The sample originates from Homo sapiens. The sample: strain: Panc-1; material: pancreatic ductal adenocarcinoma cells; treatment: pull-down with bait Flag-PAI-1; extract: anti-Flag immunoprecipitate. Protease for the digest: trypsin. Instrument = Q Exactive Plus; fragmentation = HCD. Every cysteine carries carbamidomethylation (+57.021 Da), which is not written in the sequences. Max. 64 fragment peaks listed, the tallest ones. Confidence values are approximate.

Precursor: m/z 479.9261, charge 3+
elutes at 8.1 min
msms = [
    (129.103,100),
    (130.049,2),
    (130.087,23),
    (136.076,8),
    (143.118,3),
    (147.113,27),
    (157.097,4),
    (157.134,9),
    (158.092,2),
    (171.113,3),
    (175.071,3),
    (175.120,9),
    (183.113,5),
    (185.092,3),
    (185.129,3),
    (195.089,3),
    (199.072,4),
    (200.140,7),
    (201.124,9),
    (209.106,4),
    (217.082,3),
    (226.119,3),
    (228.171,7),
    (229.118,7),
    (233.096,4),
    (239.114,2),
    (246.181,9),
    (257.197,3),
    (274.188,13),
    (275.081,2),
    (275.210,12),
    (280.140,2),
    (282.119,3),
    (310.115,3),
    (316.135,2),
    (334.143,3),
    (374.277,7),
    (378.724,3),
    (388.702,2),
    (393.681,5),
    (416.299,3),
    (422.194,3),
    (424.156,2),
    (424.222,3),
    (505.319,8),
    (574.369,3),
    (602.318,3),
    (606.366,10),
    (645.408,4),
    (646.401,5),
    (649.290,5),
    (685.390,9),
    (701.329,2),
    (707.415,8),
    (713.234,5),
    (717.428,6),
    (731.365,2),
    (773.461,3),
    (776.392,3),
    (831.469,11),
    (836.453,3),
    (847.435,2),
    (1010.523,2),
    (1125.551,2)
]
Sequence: AKLDSSETTMVKK (very strong)
Modifications: none
Elemental formula: C60H108N16O22S
Theoretical neutral mass: 1436.7545 Da
Intensity explained: 53%
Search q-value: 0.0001
Protein match: SUMO-activating enzyme subunit 1 (SAE1, Q9UBE0)
Measured neutral mass: 1436.756 Da
Fragment annotation:
  129.103 y1-H2O+
  130.087 y1-NH3+
  147.113 y1+
  183.113 b2-NH3+
  200.140 b2+
  257.197 y2-H2O+
  275.210 y2+
  316.135 internal TTM-H2O
  334.143 internal TTM
  374.277 y3+
  505.319 y4+
  602.318 b6+
  606.366 y5+
  707.415 y6+
  731.365 b7+
  836.453 y7+
  1010.523 y9+
  1125.551 y10+